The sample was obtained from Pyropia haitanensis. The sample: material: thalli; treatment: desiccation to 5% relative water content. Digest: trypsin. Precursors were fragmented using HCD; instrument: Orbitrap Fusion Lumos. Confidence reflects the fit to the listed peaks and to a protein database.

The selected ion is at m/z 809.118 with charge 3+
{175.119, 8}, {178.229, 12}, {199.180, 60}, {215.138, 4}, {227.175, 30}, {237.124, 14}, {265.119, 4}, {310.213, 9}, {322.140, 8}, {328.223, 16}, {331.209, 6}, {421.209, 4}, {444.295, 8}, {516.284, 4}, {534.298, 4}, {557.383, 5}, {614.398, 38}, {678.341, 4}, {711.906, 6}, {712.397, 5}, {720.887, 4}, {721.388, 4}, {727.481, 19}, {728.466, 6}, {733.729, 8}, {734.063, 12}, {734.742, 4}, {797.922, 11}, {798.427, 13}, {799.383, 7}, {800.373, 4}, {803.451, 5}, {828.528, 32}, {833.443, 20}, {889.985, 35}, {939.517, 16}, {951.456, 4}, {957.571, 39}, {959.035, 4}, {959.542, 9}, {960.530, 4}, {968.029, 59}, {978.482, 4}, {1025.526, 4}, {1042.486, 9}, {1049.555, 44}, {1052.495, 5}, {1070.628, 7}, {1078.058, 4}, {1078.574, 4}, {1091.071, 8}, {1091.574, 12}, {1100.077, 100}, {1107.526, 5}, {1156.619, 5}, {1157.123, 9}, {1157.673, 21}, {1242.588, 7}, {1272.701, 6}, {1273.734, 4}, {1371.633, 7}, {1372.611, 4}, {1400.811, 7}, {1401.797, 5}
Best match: LITYGVLAGDKDSIETIGIIGVR with a sodium ion in place of a proton (+21.982 Da); the site is not settled (prob. 90%)
Assignments: 175.119 = y1; 199.180 = a2; 215.138 = IT internal; 227.175 = b2; 237.124 = TY-CO internal; 265.119 = TY internal; 310.213 = b3-H2O; 322.140 = TYG internal; 328.223 = b3; 331.209 = y3; 421.209 = TYGV internal; 444.295 = y4; 557.383 = y5; 614.398 = y6; 678.341 = b13++; 727.481 = y7; 733.729 = y21+++; 734.063 = y21+++ isotope; 797.922 = y15++; 798.427 = y15++ isotope; 803.451 = p-NH3+++; 828.528 = y8; 833.443 = y16++; 889.985 = y17++; 939.517 = y18++; 957.571 = y9; 959.035 = y19-H2O++; 959.542 = y19-H2O++ isotope; 968.029 = y19++; 1025.526 = b10; 1049.555 = y20++; 1091.071 = y21-H2O++; 1091.574 = y21-NH3++; 1100.077 = y21++; 1156.619 = y22++; 1157.123 = y22++ isotope; 1157.673 = y11; 1272.701 = y12; 1400.811 = y13